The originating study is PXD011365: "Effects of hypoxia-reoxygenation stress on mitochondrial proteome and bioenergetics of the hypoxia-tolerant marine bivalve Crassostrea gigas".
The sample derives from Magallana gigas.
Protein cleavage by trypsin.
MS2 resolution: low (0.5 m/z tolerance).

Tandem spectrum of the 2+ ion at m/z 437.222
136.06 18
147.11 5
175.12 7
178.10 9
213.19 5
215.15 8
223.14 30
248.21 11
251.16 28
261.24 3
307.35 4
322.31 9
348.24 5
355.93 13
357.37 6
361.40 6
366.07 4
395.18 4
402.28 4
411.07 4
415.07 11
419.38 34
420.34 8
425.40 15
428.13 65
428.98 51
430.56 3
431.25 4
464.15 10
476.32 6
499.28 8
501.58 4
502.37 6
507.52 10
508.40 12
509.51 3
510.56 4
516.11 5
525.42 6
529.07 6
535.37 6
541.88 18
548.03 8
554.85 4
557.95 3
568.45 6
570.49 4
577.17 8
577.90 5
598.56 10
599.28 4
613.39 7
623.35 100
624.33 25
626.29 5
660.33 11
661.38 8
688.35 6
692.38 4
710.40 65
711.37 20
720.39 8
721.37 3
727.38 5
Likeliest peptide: YSDLFTK
Probability: 0.85
Not ruled out: none of these 0.15
Modifications: none
Chemical formula: C41H60N8O13
Intensity explained: 50%
Backbone bonds with an ion: 6 of 6
Observed mass: 872.429 Da
Matched peaks: 147.11 (y_1); 248.21 (y_2); 395.18 (y_3); 508.40 (y_4); 623.35 (y_5); 710.40 (y_6); 355.93 (y_6++); 251.16 (b_2); 626.29 (b_5); 727.38 (b_6); 692.38 (y_6-H2O); 348.24 (b_3-H2O); 223.14 (a_2); 428.13 (precursor-H2O++); 509.51 (y_4 iso1); 624.33 (y_5 iso1); 711.37 (y_6 iso1)